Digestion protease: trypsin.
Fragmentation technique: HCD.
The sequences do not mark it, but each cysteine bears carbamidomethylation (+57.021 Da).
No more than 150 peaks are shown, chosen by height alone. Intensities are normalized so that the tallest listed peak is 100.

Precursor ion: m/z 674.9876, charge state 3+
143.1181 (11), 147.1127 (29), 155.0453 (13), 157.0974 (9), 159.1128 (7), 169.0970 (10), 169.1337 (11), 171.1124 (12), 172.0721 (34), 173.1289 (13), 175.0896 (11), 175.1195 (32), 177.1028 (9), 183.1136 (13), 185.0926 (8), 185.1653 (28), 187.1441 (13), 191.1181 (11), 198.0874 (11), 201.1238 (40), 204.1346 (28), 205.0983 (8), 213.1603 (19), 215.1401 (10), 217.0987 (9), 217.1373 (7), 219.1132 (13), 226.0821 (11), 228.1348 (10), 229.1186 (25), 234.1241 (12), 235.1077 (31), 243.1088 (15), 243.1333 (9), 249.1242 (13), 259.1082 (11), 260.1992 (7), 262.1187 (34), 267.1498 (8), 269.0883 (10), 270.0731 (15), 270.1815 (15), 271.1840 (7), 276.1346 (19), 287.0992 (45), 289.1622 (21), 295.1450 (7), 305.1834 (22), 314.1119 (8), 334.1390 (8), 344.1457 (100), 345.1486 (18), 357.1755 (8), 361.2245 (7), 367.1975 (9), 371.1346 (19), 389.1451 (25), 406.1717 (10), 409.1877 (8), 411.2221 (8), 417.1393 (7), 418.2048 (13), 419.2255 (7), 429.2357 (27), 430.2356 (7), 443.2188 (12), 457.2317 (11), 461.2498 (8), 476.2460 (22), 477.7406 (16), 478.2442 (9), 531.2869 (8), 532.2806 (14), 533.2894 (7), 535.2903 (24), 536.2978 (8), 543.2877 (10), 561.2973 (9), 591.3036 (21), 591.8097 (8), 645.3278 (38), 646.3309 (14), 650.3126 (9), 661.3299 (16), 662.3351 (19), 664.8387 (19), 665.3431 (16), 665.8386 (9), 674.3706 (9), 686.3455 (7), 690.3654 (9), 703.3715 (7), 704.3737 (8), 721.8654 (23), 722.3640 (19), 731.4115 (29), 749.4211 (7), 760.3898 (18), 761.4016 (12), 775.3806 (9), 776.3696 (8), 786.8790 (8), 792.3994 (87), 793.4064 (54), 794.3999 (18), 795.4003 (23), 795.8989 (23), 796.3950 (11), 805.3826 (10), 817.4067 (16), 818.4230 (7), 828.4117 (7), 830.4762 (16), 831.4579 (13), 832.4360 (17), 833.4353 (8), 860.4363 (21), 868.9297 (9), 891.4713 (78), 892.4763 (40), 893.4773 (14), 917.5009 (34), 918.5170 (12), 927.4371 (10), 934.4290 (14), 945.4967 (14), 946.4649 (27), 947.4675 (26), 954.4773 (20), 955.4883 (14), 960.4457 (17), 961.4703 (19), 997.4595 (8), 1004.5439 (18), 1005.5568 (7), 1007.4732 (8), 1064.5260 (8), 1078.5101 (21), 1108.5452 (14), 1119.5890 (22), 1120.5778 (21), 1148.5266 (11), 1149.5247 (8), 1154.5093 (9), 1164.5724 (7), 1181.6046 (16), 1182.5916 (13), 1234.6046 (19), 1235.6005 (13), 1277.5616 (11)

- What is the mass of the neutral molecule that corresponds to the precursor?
  With 1.00728 as the proton mass, (m/z − 1.00728) × 3 = 2021.941 Da.

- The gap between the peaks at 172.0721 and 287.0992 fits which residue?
  The spacing comes out at 115.0271. That corresponds to aspartate (D), residue mass 115.0269.

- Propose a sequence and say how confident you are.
  - GNDFFNFGGLHNNLGNTGK (0.99)

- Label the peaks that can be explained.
  147.1127 (y1); 155.0453 (b2-NH3); 172.0721 (b2); 204.1346 (y2); 228.1348 (internal-GGL); 259.1082 (a3); 262.1187 (internal-FGG); 269.0883 (b3-H2O); 270.0731 (b3-NH3); 287.0992 (b3); 305.1834 (y3); 409.1877 (internal-FFN); 417.1393 (b4-NH3); 419.2255 (y4); 476.2460 (y5); 477.7406 (y9^2); 478.2442 (y9^2 M+1); 591.3036 (y12^2); 591.8097 (y12^2 M+1); 664.8387 (y13^2); 665.3431 (y13^2 M+1); 665.8386 (y13^2 M+2); 686.3455 (y7-NH3); 703.3715 (y7); 721.8654 (y14^2); 722.3640 (y14^2 M+1); 786.8790 (y15-NH3^2); 795.4003 (y15^2); 795.8989 (y15^2 M+1); 796.3950 (y15^2 M+2); 817.4067 (y8); 868.9297 (y16^2); 954.4773 (y9); 955.4883 (y9 M+1); 1164.5724 (y12-NH3); 1181.6046 (y12)
Likely co-fragmented peptide: IDDIVFNLENR (2+), giving 175.1195 (y1); 229.1186 (b2); 289.1622 (y2); 344.1457 (b3); 418.2048 (y3); 457.2317 (b4); 531.2869 (y4); 645.3278 (y5); 792.3994 (y6); 891.4713 (y7); 1234.6046 (y10)